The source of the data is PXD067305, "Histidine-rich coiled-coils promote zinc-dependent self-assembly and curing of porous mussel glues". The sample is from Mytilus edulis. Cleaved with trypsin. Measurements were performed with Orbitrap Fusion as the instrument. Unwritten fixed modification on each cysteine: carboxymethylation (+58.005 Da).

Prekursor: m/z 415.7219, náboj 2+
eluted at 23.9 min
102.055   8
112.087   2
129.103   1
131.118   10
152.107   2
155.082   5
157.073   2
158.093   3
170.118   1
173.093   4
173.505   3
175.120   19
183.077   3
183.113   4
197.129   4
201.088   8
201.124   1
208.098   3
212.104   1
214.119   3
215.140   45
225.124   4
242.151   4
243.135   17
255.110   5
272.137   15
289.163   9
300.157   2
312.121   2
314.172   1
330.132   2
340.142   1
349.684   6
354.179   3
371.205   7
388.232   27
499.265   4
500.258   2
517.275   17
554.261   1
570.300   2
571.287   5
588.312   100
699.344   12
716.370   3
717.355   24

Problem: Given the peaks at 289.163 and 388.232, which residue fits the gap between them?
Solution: The spacing comes out at 99.069. That corresponds to valine (V), residue mass 99.068.

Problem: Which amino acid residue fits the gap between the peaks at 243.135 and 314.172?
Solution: The observed gap, 71.037, agrees with the residue mass of alanine (A), 71.037.

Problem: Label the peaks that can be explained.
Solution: 588.312 (y5+); 215.140 (a2+); 388.232 (y3+); 717.355 (y6+); 175.120 (y1+); 243.135 (b2+); 517.275 (y4+); 272.137 (y2-NH3+); 699.344 (y6-H2O+); 289.163 (y2+); 201.088 (int. Q(+0.98)A); 102.055 (imm(E)); 371.205 (y3-NH3+); 571.287 (y5-NH3+); 225.124 (b2-H2O+); 499.265 (y4-H2O+); 173.093 (int. Q(+0.98)A-CO); 158.093 (y1-NH3+); 214.119 (int. VN); 312.121 (int. Q(+0.98)AE-H2O); 300.157 (int. AEV); 330.132 (int. Q(+0.98)AE); 570.300 (y5-H2O+); 112.087 (imm(R-NH3)); 314.172 (b3+)

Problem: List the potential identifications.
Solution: {"LQ(+0.98)AEVNR": "98%"}

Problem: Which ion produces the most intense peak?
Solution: That's y5+ at m/z 588.312, in other words the last 5 residues (AEVNR), charge 1+.

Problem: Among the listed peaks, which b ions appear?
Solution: b2 and b3.

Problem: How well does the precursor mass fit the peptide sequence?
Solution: Error in ppm: -0.2 (calculated m/z 415.7220).

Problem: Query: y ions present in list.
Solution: y1, y2, y3, y4, y5 and y6.